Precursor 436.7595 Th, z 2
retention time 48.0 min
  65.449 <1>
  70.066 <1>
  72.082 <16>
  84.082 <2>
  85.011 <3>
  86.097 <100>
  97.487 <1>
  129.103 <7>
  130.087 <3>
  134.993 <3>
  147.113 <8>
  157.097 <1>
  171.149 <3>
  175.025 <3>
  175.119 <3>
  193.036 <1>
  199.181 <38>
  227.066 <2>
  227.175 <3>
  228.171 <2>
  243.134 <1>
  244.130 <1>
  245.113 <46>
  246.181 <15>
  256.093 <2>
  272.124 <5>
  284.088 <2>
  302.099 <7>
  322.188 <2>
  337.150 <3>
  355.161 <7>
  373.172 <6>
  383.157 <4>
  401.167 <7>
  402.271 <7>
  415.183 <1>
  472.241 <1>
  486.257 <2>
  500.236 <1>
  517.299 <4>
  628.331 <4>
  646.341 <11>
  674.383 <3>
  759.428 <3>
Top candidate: LIEDGVVK [0.99]
Modifications: none; Chemical formula: C39H69N9O13; Calculated mass: 871.5015 Da; Precursor error: +3.4 ppm; Explained intensity: 71%; Bond coverage: 6 of 7; Neutral mass: 871.504 Da; Cleavage: one end was not made by the enzyme
Peak annotations:
  65.449 <1> (none)
  70.066 <1> (none)
  72.082 <16> (V immonium)
  84.082 <2> (K-NH3 immonium)
  85.011 <3> (none)
  86.097 <100> (L/I immonium)
  97.487 <1> (none)
  129.103 <7> (y1-H2O)
  130.087 <3> (y1-NH3)
  134.993 <3> (none)
  147.113 <8> (y1)
  157.097 <1> (int GV)
  171.149 <3> (none)
  175.025 <3> (none)
  175.119 <3> (none)
  193.036 <1> (none)
  199.181 <38> (a2)
  227.066 <2> (none)
  227.175 <3> (b2)
  228.171 <2> (y2-H2O)
  243.134 <1> (int IE)
  244.130 <1> (none)
  245.113 <46> (none)
  246.181 <15> (y2)
  256.093 <2> (none)
  272.124 <5> (int DGV)
  284.088 <2> (int EDG-H2O)
  302.099 <7> (int EDG)
  322.188 <2> (none)
  337.150 <3> (none)
  355.161 <7> (none)
  373.172 <6> (none)
  383.157 <4> (none)
  401.167 <7> (int EDGV)
  402.271 <7> (y4)
  415.183 <1> (int IEDG)
  472.241 <1> (none)
  486.257 <2> (none)
  500.236 <1> (none)
  517.299 <4> (y5)
  628.331 <4> (y6-H2O)
  646.341 <11> (y6)
  674.383 <3> (none)
  759.428 <3> (y7)

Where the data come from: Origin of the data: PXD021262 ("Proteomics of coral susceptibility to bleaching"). Sample conditions: organism: Montipora capitata; material: coral tissue and skeletal matrix. The protease used was trypsin. MS2 spectra: HCD, acquired on Q Exactive.